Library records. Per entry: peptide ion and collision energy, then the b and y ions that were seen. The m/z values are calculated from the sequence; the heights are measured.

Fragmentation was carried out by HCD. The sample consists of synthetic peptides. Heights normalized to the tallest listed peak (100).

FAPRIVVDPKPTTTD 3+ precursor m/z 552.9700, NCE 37
134.045	50	y1
219.113	30	b2
235.092	37	y2
236.637	3	b4^2
293.179	2	b5^2
336.140	7	y3
342.713	2	b6^2
380.198	5	y7^2
437.188	2	y4
449.761	1	b8^2
472.267	13	b4
534.241	51	y5
562.335	1	b10^2
585.351	14	b5
610.861	2	b11^2
662.336	5	y6
684.419	23	b6
719.899	7	y13^2
759.388	34	y7
783.488	12	b7
874.415	1	y8
898.515	100	b8
995.567	2	b9
1123.662	5	b10

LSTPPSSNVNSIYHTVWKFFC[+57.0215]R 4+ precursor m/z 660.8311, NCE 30
175.119	9	y1
201.123	16	b2
315.147	4	y4^2
482.218	8	y3
572.292	10	y8^2
629.286	17	y4
640.821	14	y9^2
722.353	26	y10^2
748.034	41	y18^3
757.381	9	y5
778.895	13	y11^2
780.385	100	y19^3
822.411	13	y12^2
879.433	33	y13^2
943.461	15	y6
1029.504	10	y16^2
1121.547	9	y18^2

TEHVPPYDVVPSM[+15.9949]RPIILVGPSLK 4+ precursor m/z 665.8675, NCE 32
147.113	5	y1
260.197	2	y2
331.169	3	b6^2
368.156	9	b3
444.282	5	y4
467.225	15	b4
470.214	18	b8^2
501.303	15	y5
508.637	15	y14^3
519.748	8	b9^2
564.278	4	b5
600.372	8	y6
713.456	5	y7
713.926	7	y13^2
762.453	100	y14^2
811.987	9	y15^2
824.394	3	b7
861.521	2	y16^2
919.034	2	y17^2
939.421	34	b8
1038.489	24	b9
1080.580	2	b19^2
1137.557	3	b10

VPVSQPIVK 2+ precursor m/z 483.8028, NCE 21
147.113	2	y1
197.128	10	b2
246.181	1	y2
296.197	4	b3
383.229	1	b4
385.742	2	y7^2
434.269	100	y8^2
456.318	3	y4
511.287	1	b5
584.377	1	y5
671.409	14	y6
721.424	1	b7
770.477	18	y7
820.493	1	b8
867.530	7	y8